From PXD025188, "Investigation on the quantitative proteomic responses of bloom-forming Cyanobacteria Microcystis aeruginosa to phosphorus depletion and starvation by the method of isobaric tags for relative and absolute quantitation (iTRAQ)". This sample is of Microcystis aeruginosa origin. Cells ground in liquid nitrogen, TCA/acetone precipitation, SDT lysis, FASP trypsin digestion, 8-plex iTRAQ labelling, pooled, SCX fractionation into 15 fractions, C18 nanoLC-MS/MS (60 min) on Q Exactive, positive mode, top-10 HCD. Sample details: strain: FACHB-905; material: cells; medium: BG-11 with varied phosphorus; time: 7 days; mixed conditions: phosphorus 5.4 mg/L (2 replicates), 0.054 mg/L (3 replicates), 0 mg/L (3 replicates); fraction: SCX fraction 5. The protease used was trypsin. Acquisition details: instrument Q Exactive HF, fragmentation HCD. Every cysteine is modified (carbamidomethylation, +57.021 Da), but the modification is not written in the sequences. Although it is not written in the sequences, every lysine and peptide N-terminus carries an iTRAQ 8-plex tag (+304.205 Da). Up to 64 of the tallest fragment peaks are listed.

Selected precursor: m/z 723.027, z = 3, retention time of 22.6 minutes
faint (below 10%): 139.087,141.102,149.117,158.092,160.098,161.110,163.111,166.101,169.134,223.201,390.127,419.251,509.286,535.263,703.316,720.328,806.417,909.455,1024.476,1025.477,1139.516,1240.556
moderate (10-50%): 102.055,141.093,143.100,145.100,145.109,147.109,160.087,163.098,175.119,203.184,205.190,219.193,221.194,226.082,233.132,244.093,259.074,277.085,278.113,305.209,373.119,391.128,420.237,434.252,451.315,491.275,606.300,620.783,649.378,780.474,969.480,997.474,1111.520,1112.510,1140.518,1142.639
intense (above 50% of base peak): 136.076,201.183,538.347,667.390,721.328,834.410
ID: EGN(deam)DLYNEM(ox)IESK
Conf.: 99%
Elemental formula: C78[13C]14H147N21[15N]2O34S | Share of listed intensity explained: 58% | Cleavages seen: 12 of 12 | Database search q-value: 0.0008 | From protein: ATP synthase subunit beta (atpD, B0JFM7) | Residues: 197-209 | Order not shown by the fragments: none
Peak annotations:
  451.315 y1
  538.347 y2
  667.390 y3
  780.474 y4
  434.252 b1
  491.275 b2
  606.300 b3
  721.328 b4
  834.410 b5
  997.474 b6
  1111.520 b7
  1240.556 b8
  649.378 y3-18
  703.316 b4-18
  806.417 a5
  969.480 a6
  226.082 internal NE-18
  244.093 internal NE
  259.074 internal EM(ox)-18
  277.085 internal EM(ox)
  278.113 internal YN
  373.119 internal NEM(ox)-18
  391.128 internal NEM(ox)
  102.055 E immonium
  136.076 Y immonium
  305.209 whole tag